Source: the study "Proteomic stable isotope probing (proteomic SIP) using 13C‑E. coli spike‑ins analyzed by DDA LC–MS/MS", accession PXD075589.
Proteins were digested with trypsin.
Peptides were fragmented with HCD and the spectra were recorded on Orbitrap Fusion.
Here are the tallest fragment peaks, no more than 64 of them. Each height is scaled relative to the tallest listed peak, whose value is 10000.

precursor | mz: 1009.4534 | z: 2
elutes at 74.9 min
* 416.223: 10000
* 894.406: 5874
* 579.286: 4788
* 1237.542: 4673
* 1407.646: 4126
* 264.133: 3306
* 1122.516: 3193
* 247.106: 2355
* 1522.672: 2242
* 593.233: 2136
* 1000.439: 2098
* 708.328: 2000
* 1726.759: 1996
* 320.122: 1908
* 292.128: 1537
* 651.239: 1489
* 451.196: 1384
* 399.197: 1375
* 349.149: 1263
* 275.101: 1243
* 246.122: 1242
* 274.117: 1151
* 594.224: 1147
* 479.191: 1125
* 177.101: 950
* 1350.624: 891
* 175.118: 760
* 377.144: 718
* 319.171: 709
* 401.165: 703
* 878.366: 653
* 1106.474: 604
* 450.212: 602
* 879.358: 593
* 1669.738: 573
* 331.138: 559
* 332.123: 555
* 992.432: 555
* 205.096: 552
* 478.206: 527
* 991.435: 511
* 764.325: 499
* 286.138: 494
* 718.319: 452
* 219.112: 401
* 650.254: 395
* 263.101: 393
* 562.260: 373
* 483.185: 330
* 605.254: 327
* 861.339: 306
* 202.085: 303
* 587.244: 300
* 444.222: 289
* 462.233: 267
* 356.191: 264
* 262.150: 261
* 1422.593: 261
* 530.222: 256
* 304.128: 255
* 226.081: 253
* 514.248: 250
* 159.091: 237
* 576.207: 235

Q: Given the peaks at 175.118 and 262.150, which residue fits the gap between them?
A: The gap amounts to 87.032; the matching residue is serine (S) at residue mass 87.032.

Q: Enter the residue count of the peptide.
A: It contains 17 residues.

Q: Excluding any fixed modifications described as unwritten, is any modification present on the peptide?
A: Negative.

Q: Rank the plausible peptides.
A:
- QYGFDGLDLDWEYPGSR (very high)

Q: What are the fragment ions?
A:
y4+	416.223
y7+	894.406
y5+	579.286
y10+	1237.542
y12+	1407.646
a2+	264.133
y9+	1122.516
y13+	1522.672
b5-H2O+	593.233
p-H2O++	1000.439
y6+	708.328
y15+	1726.759
int GFD	320.122
b2+	292.128
b6-NH3+	651.239
y4-NH3+	399.197
b3+	349.149
b2-NH3+	275.101
b2-H2O+	274.117
b4-NH3+	479.191
int GF-CO	177.101
y11+	1350.624
y1+	175.118
int GFDG	377.144
y3+	319.171
int DGLD	401.165
b8-H2O+	878.366
b10-H2O+	1106.474
y14+	1669.738
b3-H2O+	331.138
b3-NH3+	332.123
b9-NH3+	992.432
int GF	205.096
b4-H2O+	478.206
b7-NH3+	764.325
int DGL	286.138
b6-H2O+	650.254
int FD	263.101
y5-NH3+	562.260
int YGFD	483.185
y2+	262.150
int DLDW	530.222
Imm-W	159.091

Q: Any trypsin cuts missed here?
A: Missed cleavages: none.

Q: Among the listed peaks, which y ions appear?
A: y1, y2, y3, y4, y5, y6, y7, y9, y10, y11, y12, y13, y14 and y15.